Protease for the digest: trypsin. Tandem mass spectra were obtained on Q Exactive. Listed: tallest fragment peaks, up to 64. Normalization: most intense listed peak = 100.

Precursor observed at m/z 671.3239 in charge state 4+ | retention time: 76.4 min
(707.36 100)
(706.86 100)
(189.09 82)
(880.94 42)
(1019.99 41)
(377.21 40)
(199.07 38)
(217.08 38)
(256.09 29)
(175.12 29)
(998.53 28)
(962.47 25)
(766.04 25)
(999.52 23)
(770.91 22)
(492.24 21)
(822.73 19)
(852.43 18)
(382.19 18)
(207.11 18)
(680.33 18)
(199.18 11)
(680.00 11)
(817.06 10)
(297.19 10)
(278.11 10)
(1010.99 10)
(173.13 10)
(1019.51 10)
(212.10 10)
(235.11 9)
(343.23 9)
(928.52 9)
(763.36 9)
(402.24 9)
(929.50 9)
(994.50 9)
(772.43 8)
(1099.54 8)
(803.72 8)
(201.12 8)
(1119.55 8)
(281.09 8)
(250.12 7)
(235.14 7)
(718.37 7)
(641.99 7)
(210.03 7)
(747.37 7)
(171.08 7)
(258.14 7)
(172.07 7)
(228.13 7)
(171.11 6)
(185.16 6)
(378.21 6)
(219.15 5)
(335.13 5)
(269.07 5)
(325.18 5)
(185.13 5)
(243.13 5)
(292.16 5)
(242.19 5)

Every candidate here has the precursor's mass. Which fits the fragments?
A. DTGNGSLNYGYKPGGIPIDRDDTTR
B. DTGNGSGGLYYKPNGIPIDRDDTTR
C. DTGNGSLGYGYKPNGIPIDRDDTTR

(A)
The number of matched b and y ions is 17 for A, 12 for B and 12 for C.

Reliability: 99%
Ions assigned:
- y_1, 175.12
- y_3, 377.21
- y_4, 492.24
- y_6, 763.36
- y_6 2+, 382.19
- y_13 2+, 706.86
- y_14 2+, 770.91
- y_15 2+, 852.43
- y_16 2+, 880.94
- y_17 2+, 962.47
- y_17 3+, 641.99
- y_18 2+, 1019.51
- y_18 3+, 680.00
- y_20 2+, 1119.55
- y_22 3+, 803.72
- y_23 3+, 822.73
- b_2, 217.08
- y_18-NH3 2+, 1010.99
- b_2-H2O, 199.07
- b_3-H2O, 256.09
- a_2, 189.09
- int. GI, 171.11
- int. GN, 172.07
- int. SL-CO, 173.13
- int. SL, 201.12
- int. PGG, 212.10
- int. LN, 228.13
- int. NY-CO, 250.12
- int. GSL, 258.14
- int. NY, 278.11
- int. YK, 292.16
- int. PGGI, 325.18
- int. NYG, 335.13
- y_18 3+ isotope, 680.33
- y_13 2+ isotope, 707.36